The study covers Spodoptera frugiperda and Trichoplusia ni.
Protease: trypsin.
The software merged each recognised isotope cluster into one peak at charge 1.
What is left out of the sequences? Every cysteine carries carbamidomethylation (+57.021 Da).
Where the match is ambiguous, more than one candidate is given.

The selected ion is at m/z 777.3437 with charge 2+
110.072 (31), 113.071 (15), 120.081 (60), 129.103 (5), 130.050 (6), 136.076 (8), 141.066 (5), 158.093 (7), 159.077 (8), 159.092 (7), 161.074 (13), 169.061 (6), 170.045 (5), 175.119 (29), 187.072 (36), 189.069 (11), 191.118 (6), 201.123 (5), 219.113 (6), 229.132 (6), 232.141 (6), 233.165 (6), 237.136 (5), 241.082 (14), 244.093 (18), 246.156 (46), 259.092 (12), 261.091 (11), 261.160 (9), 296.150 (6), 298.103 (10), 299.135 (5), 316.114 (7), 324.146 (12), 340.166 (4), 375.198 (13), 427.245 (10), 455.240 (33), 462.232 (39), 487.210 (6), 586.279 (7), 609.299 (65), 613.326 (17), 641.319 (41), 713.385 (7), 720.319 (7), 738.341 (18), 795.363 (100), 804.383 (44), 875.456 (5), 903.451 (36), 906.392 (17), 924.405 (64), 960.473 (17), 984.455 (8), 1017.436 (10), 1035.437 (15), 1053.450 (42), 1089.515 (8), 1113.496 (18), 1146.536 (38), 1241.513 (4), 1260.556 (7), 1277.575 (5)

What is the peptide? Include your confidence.
AFVHWYVGEGMEE [confident, 99%]

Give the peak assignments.
m/z 120.081: imm F
m/z 804.383: b6
m/z 641.319: b5
m/z 1146.536: b10
m/z 903.451: b7
m/z 455.240: b4
m/z 110.072: imm H
m/z 244.093: int GEG
m/z 960.473: b8
m/z 613.326: a5
m/z 259.092: y2-H2O
m/z 427.245: a4
m/z 1089.515: b9
m/z 136.076: imm Y
m/z 586.279: int VHWY
m/z 159.092: imm W
m/z 130.050: y1-H2O
m/z 219.113: b2
m/z 191.118: a2
m/z 487.210: int HWY
m/z 875.456: a7
m/z 1277.575: b11

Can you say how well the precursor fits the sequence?
Expected m/z 777.3401; deviation +4.6 ppm.